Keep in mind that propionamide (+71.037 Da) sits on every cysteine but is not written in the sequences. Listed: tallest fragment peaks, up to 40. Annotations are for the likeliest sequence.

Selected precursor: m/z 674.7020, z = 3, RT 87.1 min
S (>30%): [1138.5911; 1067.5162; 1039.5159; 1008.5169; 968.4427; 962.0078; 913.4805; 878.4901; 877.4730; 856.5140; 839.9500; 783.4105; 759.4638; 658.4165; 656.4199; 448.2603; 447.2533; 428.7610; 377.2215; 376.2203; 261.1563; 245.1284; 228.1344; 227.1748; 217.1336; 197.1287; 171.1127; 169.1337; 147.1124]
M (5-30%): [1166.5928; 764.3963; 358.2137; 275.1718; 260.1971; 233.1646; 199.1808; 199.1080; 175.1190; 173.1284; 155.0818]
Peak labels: no ion series assigned
Sequence: not identified

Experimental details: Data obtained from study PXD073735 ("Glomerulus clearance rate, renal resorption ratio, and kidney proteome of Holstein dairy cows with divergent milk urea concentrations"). The origin of the sample is Bos taurus. enzyme=trypsin. Which instrument? Q Exactive HF.